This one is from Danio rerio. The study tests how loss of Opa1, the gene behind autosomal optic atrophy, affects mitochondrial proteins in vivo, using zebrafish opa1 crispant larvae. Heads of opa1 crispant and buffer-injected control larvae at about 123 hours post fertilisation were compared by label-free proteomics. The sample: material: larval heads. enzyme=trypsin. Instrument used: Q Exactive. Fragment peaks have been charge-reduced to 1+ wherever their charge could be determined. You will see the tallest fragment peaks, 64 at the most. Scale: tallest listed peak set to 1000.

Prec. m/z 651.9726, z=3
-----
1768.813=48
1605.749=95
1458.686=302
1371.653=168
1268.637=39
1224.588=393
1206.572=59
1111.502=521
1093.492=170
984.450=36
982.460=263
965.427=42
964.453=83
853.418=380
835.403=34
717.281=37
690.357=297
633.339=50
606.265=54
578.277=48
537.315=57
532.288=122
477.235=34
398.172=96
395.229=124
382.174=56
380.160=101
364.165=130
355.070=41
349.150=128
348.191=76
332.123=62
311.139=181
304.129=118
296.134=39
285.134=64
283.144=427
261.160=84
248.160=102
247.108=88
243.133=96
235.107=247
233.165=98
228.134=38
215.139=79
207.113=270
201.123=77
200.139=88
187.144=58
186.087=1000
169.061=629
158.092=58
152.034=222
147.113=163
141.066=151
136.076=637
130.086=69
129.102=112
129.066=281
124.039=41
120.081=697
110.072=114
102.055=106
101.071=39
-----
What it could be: {"GQYFSFLEEYGTHFTK": 0.99}
Mods: none | Mass error: +0.8 ppm | Backbone bonds with an ion: 14 of 15 | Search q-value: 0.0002 | Protein: Complement component C9 (c9, B8A565) | Taxon: Danio rerio | Measured neutral mass: 1952.896 Da | Residues the ladder does not order: G1-Q2
Annotation: y1 (147.11) | y2 (248.16) | y3 (395.23) | y4 (532.29) | y5 (633.34) | y6 (690.36) | y7 (853.42) | y8 (982.46) | y9 (1111.50) | y10 (1224.59) | y11 (1371.65) | y12 (1458.69) | y13 (1605.75) | y14 (1768.81) | b2 (186.09) | b3 (349.15) | y1-18 (129.10) | y1-17 (130.09) | y7-18 (835.40) | y8-18 (964.45) | y8-17 (965.43) | y9-18 (1093.49) | y10-18 (1206.57) | b2-17 (169.06) | b3-17 (332.12) | a2 (158.09) | int(FS-28) (207.11) | int(LE-28) (215.14) | int(FL-28) (233.17) | int(FS) (235.11) | int(LE) (243.13) | int(FL) (261.16) | int(YF-28) (283.14) | int(HF) (285.13) | int(GTH) (296.13) | int(YF) (311.14) | int(SFL) (348.19) | int(FSF-18) (364.17) | int(YFS-18) (380.16) | int(FSF) (382.17) | int(YFS) (398.17) | int(SFLE) (477.24) | imm Q (101.07) | imm E (102.06) | imm H (110.07) | imm F (120.08) | imm Y (136.08)